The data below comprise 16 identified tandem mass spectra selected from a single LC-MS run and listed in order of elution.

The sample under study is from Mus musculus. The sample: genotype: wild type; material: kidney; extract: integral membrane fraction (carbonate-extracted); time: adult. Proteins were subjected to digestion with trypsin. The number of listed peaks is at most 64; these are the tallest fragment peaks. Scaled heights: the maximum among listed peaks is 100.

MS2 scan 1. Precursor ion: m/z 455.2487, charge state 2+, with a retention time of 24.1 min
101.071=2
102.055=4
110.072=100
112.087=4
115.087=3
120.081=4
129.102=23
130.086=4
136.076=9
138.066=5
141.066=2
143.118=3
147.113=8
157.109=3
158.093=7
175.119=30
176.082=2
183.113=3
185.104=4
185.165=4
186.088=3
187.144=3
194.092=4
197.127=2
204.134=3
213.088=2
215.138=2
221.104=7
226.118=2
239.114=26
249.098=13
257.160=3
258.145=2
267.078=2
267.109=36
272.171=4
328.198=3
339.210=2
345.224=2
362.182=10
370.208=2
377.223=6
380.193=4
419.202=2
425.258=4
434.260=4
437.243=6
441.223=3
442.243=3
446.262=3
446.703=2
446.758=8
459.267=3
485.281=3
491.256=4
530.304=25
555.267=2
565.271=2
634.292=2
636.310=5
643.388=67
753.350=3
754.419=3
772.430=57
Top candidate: HEIANAVR
Estimated confidence: 99%
Chemical formula: C38H64N14O12; Cleavages seen: 7 of 7; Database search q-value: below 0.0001; Order taken from the database: none
Explained peaks:
mz,ion
102.06,E immonium
110.07,H immonium
112.09,R-NH3 immonium
157.11,y1-H2O
158.09,y1-NH3
175.12,y1
186.09,internal-AN
226.12,b4^2+
239.11,a2
249.10,b2-H2O
257.16,y2-NH3
267.11,b2
328.20,y3-NH3
345.22,y3
362.18,b3-H2O
370.21,internal-IANA
380.19,b3
442.24,y4-NH3
459.27,y4
530.30,y5
565.27,b5
636.31,b6
643.39,y6
754.42,y7-H2O
772.43,y7
Probable co-eluting peptide: RFDTNTR [z=2] - b3 419.20, y4 491.26, b5 634.29, y6 753.35

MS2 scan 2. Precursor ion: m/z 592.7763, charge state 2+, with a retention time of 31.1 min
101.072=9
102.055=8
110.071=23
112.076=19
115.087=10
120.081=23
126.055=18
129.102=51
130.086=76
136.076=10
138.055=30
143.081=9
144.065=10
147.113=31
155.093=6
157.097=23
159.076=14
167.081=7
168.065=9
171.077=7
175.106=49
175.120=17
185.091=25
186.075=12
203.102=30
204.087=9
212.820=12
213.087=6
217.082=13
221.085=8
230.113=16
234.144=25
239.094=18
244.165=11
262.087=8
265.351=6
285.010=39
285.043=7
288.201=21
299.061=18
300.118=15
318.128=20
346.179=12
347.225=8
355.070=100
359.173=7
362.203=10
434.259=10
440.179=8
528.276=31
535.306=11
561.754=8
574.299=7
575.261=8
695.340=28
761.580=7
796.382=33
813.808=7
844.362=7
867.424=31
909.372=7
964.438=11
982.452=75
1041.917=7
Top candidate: TTDATC(+57.02)TSLSK
Estimated confidence: 99%
Chemical formula: C46H81N13O21S; Cleavages seen: 9 of 10; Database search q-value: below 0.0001; Order taken from the database: none
Explained peaks:
mz,ion
129.10,y1-H2O
130.09,y1-NH3
147.11,y1
175.11,a2
185.09,b2-H2O
203.10,b2
234.14,y2
300.12,b3-H2O
318.13,b3
347.23,y3
434.26,y4
535.31,y5
695.34,y6
796.38,y7
867.42,y8
964.44,y9-H2O
982.45,y9

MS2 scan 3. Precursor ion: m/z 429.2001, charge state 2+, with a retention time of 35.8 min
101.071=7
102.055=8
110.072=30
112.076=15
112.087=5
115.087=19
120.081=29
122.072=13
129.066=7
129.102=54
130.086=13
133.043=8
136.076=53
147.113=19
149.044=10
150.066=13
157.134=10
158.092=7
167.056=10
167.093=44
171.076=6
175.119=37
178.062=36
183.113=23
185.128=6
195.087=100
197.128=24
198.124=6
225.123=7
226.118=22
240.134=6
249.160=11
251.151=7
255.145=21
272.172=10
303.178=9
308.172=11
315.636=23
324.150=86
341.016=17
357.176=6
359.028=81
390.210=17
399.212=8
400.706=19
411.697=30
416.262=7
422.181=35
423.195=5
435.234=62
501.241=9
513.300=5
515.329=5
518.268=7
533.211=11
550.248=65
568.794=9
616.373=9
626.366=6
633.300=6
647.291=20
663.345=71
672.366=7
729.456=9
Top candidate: (-17.03)-QVPQSC(+57.02)R
Estimated confidence: 95%
Chemical formula: C34H56N12O12S; Cleavages seen: 3 of 6; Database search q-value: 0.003; Order taken from the database: Q1-V2, P3-Q4, S5-C6
Explained peaks:
mz,ion
101.07,Q immonium
112.09,R-NH3 immonium
133.04,C(cam) immonium
158.09,y1-NH3
175.12,y1
183.11,a2
315.64,y5-NH3^2+
324.15,y5^2+
422.18,y3
533.21,y4-NH3
647.29,y5
Probable co-eluting peptide: GHLDYPR [z=2] - b2 195.09, y2 272.17, b3 308.17, b4 423.20, y3 435.23, y5 663.35

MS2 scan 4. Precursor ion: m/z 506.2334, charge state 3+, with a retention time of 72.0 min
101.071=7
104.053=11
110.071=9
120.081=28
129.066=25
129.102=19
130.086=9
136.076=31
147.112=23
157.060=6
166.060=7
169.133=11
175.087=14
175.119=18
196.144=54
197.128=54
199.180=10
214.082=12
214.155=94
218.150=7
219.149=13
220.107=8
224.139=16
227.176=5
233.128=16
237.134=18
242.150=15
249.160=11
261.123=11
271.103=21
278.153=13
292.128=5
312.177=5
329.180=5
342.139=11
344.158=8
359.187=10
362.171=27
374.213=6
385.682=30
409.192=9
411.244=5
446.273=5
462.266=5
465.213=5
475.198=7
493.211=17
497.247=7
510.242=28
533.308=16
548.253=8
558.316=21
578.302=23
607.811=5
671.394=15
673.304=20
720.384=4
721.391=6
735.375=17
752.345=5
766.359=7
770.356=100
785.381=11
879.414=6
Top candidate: FVSDGSGTGMGFQAR
Estimated confidence: 90%
Chemical formula: C64H97N19O22S; Cleavages seen: 4 of 14; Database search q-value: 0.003; Order taken from the database: F1-T8, G9-M10, G11-F12, Q13-A14
Explained peaks:
mz,ion
101.07,Q immonium
104.05,M immonium
120.08,F immonium
175.12,y1
219.15,a2
374.21,y3
578.30,y5
766.36,y7
Probable co-eluting peptide: QIPYTMMK [z=2] - y1 147.11, b2 242.15, y2 278.15, y3 409.19, y4 510.24, y5 673.30, y6 770.36

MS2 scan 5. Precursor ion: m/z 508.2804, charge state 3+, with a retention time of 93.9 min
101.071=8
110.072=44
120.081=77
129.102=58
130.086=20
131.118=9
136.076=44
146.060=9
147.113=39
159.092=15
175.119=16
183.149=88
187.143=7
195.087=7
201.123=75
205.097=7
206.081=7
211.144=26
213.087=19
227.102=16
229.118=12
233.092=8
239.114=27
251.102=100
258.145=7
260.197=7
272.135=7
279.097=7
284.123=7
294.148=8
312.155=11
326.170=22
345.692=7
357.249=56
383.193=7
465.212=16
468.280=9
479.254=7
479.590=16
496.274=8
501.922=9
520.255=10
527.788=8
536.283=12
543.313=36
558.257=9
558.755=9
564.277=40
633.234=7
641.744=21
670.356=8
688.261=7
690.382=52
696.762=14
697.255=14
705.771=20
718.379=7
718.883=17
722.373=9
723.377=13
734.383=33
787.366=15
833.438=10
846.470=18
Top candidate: THPEVIGVFGEPLK
Estimated confidence: 99%
Chemical formula: C71H111N17O20; Cleavages seen: 10 of 13; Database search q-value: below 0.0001; Order taken from the database: T1-H2, P3-E4, G10-E11
Explained peaks:
mz,ion
110.07,H immonium
120.08,F immonium
129.10,y1-H2O
130.09,y1-NH3
147.11,y1
239.11,b2
260.20,y2
284.12,internal-GEP
326.17,internal-PEV
345.69,y6^2+
357.25,y3
465.21,b4
468.28,y4-H2O
496.27,internal-PEVIG
536.28,a5
543.31,y5
564.28,b5
690.38,y6
734.38,b7
846.47,y8

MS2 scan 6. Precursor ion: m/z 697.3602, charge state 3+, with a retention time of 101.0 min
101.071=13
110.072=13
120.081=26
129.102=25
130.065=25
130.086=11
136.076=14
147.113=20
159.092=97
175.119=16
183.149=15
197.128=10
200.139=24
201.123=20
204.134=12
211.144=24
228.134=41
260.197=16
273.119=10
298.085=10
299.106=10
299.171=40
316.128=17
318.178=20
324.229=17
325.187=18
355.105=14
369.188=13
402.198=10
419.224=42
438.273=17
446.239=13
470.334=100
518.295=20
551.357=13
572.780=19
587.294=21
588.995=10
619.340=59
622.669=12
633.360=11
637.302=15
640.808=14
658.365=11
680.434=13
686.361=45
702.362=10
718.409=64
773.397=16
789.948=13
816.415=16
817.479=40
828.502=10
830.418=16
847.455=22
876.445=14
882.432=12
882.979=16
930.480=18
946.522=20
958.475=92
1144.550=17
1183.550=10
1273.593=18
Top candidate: RPDFAVSGQWEVVTVTNGK
Estimated confidence: 99%
Chemical formula: C93H144N26O29; Cleavages seen: 15 of 18; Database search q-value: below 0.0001; Order taken from the database: R1-D3, F4-A5
Explained peaks:
mz,ion
101.07,Q immonium
120.08,F immonium
129.10,y1-H2O
130.09,y1-NH3
147.11,y1
159.09,W immonium
201.12,internal-VT
204.13,y2
273.12,internal-SGQ
316.13,internal-WE
318.18,y3
369.19,b3
402.20,y4-NH3
419.22,y4
518.30,y5
572.78,b10^2+
587.29,b5
619.34,y6
637.30,b11^2+
658.37,a6
686.36,b6
718.41,y7
773.40,b7
817.48,y8
830.42,b8
930.48,a9
946.52,y9
958.48,b9
1144.55,b10
1273.59,b11

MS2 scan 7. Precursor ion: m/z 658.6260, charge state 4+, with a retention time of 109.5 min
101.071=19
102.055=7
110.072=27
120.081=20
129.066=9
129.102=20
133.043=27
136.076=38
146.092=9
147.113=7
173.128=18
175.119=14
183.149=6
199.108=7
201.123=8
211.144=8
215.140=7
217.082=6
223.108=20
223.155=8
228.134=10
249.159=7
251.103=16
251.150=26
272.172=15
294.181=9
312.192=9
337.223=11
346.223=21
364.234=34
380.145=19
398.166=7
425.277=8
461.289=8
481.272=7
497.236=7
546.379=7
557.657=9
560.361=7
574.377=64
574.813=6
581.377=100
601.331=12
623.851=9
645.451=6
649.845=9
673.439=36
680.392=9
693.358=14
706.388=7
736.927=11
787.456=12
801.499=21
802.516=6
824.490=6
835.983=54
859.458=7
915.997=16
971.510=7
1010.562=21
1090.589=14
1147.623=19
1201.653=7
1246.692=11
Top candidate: HLLPLVQC(+57.02)PTLIVHGEKDPLVPR
Estimated confidence: 99%
Chemical formula: C120H199N33O31S; Cleavages seen: 15 of 22; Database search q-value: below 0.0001; Order taken from the database: H1-L2, L5-V6, G15-D18, P19-V21
Explained peaks:
mz,ion
101.07,Q immonium
102.06,E immonium
110.07,H immonium
133.04,C(cam) immonium
175.12,y1
183.15,internal-LP-CO
199.11,internal-PT
211.14,internal-LP
215.14,internal-TL
223.16,a2
228.13,internal-VQ
251.15,b2
272.17,y2
294.18,internal-PTL-H2O
312.19,internal-PTL
337.22,b6^2+
346.22,b3-H2O
364.23,b3
425.28,internal-PTLI
461.29,b4
481.27,b8^2+
557.66,y15^3+
581.38,y5
623.85,y11^2+
673.44,b6
680.39,y12^2+
736.93,y13^2+
787.46,y14^2+
801.50,b7
835.98,y15^2+
916.00,y16^2+
971.51,y17-NH3^2+
1010.56,y9
1147.62,y10
1246.69,y11

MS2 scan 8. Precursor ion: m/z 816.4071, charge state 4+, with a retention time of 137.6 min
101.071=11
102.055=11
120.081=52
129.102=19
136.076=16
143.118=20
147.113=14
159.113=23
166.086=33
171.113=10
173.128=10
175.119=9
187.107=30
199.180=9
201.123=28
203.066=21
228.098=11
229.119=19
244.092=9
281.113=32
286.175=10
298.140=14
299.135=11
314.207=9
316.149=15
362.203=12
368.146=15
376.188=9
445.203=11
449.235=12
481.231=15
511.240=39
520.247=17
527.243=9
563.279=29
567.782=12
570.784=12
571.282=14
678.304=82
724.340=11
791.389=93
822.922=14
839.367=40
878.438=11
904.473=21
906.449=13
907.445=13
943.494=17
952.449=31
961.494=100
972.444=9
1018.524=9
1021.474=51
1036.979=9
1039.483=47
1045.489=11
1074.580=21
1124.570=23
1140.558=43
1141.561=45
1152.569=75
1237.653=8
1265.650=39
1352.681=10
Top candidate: GTSAQELNEGLQDLDKNFEVLGILDNSSQK
Estimated confidence: 90%
Chemical formula: C138H224N38O53; Cleavages seen: 11 of 29; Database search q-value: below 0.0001; Order taken from the database: G1-Q5, E6-E19, S28-Q29
Explained peaks:
mz,ion
101.07,Q immonium
102.06,E immonium
120.08,F immonium
129.10,y1-H2O
147.11,y1
228.10,b3-H2O
299.14,b4-H2O
362.20,y3
376.19,internal-FEV
445.20,b5
449.24,y4
563.28,y5
678.30,y6
791.39,y7
904.47,y8
961.49,y9
972.44,b18-NH3^2+
1036.98,b19-NH3^2+
1045.49,b19^2+
1074.58,y10

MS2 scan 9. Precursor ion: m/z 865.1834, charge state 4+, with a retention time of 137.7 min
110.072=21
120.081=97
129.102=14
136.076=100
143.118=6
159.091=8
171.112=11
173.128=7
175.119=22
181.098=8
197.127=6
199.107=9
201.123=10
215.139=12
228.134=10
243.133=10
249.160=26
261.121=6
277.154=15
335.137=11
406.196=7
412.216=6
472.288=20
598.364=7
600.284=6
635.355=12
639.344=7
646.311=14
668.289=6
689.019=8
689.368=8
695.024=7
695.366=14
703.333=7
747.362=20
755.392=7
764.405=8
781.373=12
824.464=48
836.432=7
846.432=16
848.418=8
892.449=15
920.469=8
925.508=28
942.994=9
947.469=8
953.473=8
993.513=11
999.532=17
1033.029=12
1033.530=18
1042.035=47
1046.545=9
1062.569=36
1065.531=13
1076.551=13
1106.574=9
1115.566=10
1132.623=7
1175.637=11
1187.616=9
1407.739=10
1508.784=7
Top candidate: LYEFDLINGYFPTVNYTTMIHTPENPVIR
Estimated confidence: 99%
Chemical formula: C161H237N37O46S; Cleavages seen: 18 of 28; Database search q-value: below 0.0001; Order taken from the database: L1-Y2, F4-D5, I7-G9, V14-N15, T18-M19, P23-E24, N25-I28
Explained peaks:
mz,ion
110.07,H immonium
120.08,F immonium
136.08,Y immonium
171.11,internal-PT-CO
173.13,internal-TV-CO
175.12,y1
181.10,internal-PT-H2O
197.13,internal-PV
199.11,internal-PT
201.12,internal-TV
228.13,internal-IN
249.16,a2
277.15,b2
335.14,internal-NGY
406.20,b3
412.22,internal-PTVN
598.36,y5
668.29,b5
695.02,y18^3+
695.37,y12-H2O^2+
781.37,b6
824.46,y7
836.43,y14^2+
925.51,y8
942.99,y16^2+
993.51,y17^2+
1033.03,y18-H2O^2+
1033.53,y18-NH3^2+
1042.04,y18^2+
1062.57,y9
1065.53,b9
1106.57,y19-H2O^2+
1115.57,y19^2+
1175.64,y10
1407.74,y12
1508.78,y13

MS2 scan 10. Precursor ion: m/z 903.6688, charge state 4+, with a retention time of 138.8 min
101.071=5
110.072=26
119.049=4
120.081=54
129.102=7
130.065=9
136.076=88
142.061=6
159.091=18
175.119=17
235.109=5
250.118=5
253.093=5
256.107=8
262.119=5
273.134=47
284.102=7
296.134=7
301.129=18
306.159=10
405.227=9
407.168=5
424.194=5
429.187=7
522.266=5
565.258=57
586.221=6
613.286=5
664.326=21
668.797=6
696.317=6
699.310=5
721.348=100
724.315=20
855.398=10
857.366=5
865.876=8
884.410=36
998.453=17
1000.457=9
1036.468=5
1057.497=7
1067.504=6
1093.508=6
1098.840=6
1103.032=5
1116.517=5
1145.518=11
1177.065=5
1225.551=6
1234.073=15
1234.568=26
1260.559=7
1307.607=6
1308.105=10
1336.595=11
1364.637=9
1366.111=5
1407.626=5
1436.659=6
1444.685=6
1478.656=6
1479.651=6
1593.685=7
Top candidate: NWQSAHPATVEDYIGVLHDAFDFNYGVC(+57.02)VMR
Estimated confidence: 99%
Chemical formula: C162H231N43O48S2; Cleavages seen: 19 of 30; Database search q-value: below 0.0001; Order taken from the database: N1-W2, S4-H6, P7-D12, Y13-I14, G15-L17
Explained peaks:
mz,ion
101.07,Q immonium
110.07,H immonium
120.08,F immonium
136.08,Y immonium
159.09,W immonium
175.12,y1
253.09,internal-HD
262.12,internal-FN
273.13,a2
284.10,b2-NH3
296.13,internal-SAH
301.13,b2
306.16,y2
405.23,y3
424.19,internal-QSAH
429.19,b3
565.26,y4
613.29,internal-PATVED
664.33,y5
668.80,b12^2+
696.32,a6
721.35,y6
724.32,b6
857.37,y14-NH3^2+
865.88,y14^2+
884.41,y7
998.45,y8
1000.46,y17^2+
1067.50,b19^2+
1103.03,b20^2+
1145.52,y9
1225.55,b22-NH3^2+
1234.07,b22^2+
1234.57,b22^2+ M+1
1260.56,y10
1307.61,b23^2+
1308.11,b23^2+ M+1
1336.60,b12
1364.64,b24^2+
1407.63,y11
1444.69,y25^2+
1478.66,y12
1479.65,y12 M+1
1593.69,y13

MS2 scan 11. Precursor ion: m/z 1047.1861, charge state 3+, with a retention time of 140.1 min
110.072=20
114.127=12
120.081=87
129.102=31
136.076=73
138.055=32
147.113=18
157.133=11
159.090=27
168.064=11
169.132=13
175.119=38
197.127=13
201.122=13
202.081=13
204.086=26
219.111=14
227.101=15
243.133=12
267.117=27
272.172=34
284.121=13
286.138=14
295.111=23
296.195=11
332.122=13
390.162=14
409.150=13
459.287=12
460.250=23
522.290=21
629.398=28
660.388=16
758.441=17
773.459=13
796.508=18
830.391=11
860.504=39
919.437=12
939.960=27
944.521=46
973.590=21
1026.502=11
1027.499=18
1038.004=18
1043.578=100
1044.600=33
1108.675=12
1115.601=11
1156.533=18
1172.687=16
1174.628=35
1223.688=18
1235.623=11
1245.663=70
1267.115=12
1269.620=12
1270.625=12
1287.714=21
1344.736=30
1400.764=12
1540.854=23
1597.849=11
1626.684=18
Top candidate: DSFSGLSTDMHDYGLIIDGAALSLIM(+15.99)KPR
Estimated confidence: 90%
Chemical formula: C137H219N35O45S2; Cleavages seen: 9 of 28; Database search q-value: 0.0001; Order taken from the database: D1-D9, M10-L15, G19-A21, S23-L24, I25-K27
Explained peaks:
mz,ion
110.07,H immonium
120.08,F immonium
136.08,Y immonium
175.12,y1
272.17,y2
332.12,b3-H2O
660.39,y5
796.51,y7-CH4SO
860.50,y7
973.59,y8
1115.60,y20^2+
1172.69,y11
1287.71,y12
1626.68,b15

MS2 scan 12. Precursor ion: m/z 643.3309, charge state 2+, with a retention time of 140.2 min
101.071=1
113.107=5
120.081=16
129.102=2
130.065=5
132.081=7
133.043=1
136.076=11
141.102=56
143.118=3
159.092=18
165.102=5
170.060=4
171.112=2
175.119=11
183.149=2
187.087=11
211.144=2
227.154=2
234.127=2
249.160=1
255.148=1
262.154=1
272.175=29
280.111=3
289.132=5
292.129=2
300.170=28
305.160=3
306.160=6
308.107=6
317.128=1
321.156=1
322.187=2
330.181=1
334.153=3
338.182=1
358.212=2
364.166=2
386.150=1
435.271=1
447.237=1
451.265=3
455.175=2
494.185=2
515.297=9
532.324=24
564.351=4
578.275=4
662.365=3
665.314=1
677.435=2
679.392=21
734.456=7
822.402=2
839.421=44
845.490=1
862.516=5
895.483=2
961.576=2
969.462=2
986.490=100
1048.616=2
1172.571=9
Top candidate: IWFC(+57.02)FPLFR
Estimated confidence: 99%
Chemical formula: C66H88N14O11S; Cleavages seen: 8 of 8; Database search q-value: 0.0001; Order taken from the database: none
Explained peaks:
mz,ion
120.08,F immonium
133.04,C(cam) immonium
159.09,W immonium
175.12,y1
183.15,internal-PL-CO
211.14,internal-PL
272.18,a2
280.11,internal-FC(+57.02)-CO
300.17,b2
305.16,y2-NH3
306.16,internal-WF-CO
308.11,internal-FC(+57.02)
322.19,y2
334.15,internal-WF
358.21,internal-FPL
435.27,y3
447.24,b3
455.18,internal-FC(+57.02)F
494.19,internal-WFC(+57.02)
515.30,y4-NH3
532.32,y4
578.28,y8-NH3^2+
662.37,y5-NH3
679.39,y5
822.40,y6-NH3
839.42,y6
969.46,y7-NH3
986.49,y7
1172.57,y8
Probable co-eluting peptide: GLYQGFNVSVQGIIIYR [z=3] - b2 171.11, y2 338.18, y3 451.27, y4 564.35, y5 677.44, y6 734.46, y7 862.52, y8 961.58, y9 1048.62

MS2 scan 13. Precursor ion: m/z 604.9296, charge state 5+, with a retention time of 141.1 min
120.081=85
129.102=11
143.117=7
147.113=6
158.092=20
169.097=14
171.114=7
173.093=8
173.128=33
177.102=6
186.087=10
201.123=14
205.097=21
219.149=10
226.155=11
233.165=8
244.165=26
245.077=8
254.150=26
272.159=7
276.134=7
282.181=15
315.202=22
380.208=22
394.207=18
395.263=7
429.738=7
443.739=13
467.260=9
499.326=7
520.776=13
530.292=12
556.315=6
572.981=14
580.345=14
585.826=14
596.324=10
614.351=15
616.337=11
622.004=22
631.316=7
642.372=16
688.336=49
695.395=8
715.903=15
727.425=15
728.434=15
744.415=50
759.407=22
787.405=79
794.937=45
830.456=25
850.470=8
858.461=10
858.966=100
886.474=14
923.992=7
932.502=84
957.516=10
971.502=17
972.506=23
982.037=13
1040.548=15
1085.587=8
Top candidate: GGRSSVSGVVATVFGATGFLGRYVVNHLGR
Estimated confidence: 99%
Chemical formula: C134H214N42O38; Cleavages seen: 16 of 29; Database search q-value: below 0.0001; Order taken from the database: G1-S7, G21-V24, N26-R30
Explained peaks:
mz,ion
120.08,F immonium
143.12,internal-VA-CO
158.09,y1-NH3
171.11,internal-VA
173.09,internal-AT
173.13,internal-TV-CO
177.10,internal-FG-CO
201.12,internal-TV
205.10,internal-FG
254.15,internal-VAT-H2O
272.16,internal-VAT
276.13,internal-FGA
394.21,b9^2+
443.74,b10^2+
520.78,b12-H2O^2+
530.29,y14^3+
572.98,y16^3+
585.83,y10^2+
596.32,y5
622.00,y17^3+
631.32,b7
642.37,y11^2+
688.34,b8
695.40,y6
715.90,y12^2+
744.42,y13^2+
759.41,a9
787.41,b9
794.94,y14^2+
830.46,y15^2+
858.97,y16^2+
886.47,b10
923.99,y17-NH3^2+
932.50,y17^2+
957.52,b11
982.04,y18^2+
1040.55,b12-H2O
Probable co-eluting peptide: NAPAIIFIDELDAIAPK [z=3] - y1 147.11, b2 186.09, y2 244.17, y3 315.20, b5 467.26, y5 499.33, b6 580.35, y6 614.35, y9 971.50

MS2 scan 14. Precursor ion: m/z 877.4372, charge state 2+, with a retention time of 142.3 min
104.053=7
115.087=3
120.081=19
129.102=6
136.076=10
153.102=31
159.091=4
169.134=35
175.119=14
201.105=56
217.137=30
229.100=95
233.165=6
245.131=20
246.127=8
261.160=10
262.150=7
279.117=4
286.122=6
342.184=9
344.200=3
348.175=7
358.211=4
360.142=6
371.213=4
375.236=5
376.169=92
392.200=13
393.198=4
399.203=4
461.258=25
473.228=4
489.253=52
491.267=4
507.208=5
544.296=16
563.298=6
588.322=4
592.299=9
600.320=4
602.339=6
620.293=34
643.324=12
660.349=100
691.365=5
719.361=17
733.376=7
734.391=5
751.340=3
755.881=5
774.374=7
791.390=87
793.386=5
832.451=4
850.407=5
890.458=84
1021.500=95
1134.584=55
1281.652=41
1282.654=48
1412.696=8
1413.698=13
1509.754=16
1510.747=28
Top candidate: LMPMFLMVMPGMISR
Estimated confidence: 99%
Chemical formula: C78H132N18O17S5; Cleavages seen: 12 of 14; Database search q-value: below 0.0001; Order taken from the database: L1-M2, G11-M12
Explained peaks:
mz,ion
104.05,M immonium
120.08,F immonium
175.12,y1
201.11,internal-MP-CO
217.14,a2
229.10,internal-MP
233.17,internal-FL-CO
245.13,b2
261.16,internal-FL
262.15,y2
279.12,internal-MF
286.12,internal-MPG
342.18,b3
344.20,internal-LMV
358.21,y3-NH3
360.14,internal-MPM
375.24,y3
376.17,internal-PMF
392.20,internal-MFL
399.20,internal-PGMI
473.23,b4
489.25,y4-NH3
491.27,internal-FLMV
507.21,internal-MPMF
563.30,y5
592.30,a5
620.29,b5
643.32,y6-NH3
660.35,y6
719.36,internal-PMFLMV
733.38,b6
791.39,y7
890.46,y8
1021.50,y9
1134.58,y10
1281.65,y11
1282.65,y11 M+1
1412.70,y12
1413.70,y12 M+1
1509.75,y13
1510.75,y13 M+1

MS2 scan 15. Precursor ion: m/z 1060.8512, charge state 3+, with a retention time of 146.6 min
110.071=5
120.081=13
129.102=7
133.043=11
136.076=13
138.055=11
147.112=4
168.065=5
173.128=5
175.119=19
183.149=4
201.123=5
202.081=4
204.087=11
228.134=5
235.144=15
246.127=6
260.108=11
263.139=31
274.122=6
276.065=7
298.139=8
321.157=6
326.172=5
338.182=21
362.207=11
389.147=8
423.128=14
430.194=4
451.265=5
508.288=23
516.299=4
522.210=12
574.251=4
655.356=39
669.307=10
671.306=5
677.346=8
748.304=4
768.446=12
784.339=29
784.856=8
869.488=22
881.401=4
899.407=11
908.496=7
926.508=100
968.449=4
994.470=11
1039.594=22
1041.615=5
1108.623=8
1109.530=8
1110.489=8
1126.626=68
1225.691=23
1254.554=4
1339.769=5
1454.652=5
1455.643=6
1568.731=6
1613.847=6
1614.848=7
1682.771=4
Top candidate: YVVC(+57.02)FDPLDGSSNIDC(+57.02)LVSIGTIFGIYR
Estimated confidence: 99%
Chemical formula: C143H218N34O44S2; Cleavages seen: 17 of 27; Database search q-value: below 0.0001; Order taken from the database: Y1-V2, C4-F5, P7-L8, D9-I14, D15-L17
Explained peaks:
mz,ion
120.08,F immonium
133.04,C(cam) immonium
136.08,Y immonium
173.13,internal-SI-CO
175.12,y1
201.12,internal-SI
202.08,internal-SN
228.13,internal-NI
235.14,a2
246.13,internal-C(+57.02)L-CO
260.11,internal-VC(+57.02)
263.14,b2
274.12,internal-C(+57.02)L
276.07,internal-DC(+57.02)
321.16,y2-NH3
326.17,internal-DPL
338.18,y2
362.21,b3
389.15,internal-IDC(+57.02)
430.19,internal-SNID
451.27,y3
508.29,y4
655.36,y5
669.31,b5
768.45,y6
784.34,b6
869.49,y7
908.50,y8-H2O
926.51,y8
994.47,b8
1039.59,y9
1108.62,y10-H2O
1126.63,y10
1225.69,y11
1613.85,y14
1614.85,y14 M+1

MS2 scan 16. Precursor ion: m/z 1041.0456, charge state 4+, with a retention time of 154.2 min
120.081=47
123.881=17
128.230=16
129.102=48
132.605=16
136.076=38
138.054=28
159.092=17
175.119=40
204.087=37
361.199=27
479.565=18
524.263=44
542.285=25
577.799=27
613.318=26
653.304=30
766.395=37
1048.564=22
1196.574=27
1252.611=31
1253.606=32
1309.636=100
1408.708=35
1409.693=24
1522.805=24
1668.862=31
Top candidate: GTTIKPLNEEAAAELGAELLGEATIFIVGGGC(+57.02)LVLEYWR
Estimated confidence: 90%
Chemical formula: C188H298N46O58S; Cleavages seen: 12 of 38; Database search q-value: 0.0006; Order taken from the database: G1-E10, A13-I25, F26-I27, G30-V34
Explained peaks:
mz,ion
120.08,F immonium
136.08,Y immonium
159.09,W immonium
175.12,y1
361.20,y2
524.26,y3
542.29,b10^2+
577.80,b11^2+
613.32,b12^2+
653.30,y4
766.40,y5
1252.61,y10
1253.61,y10 M+1
1309.64,y11
1408.71,y12
1668.86,y14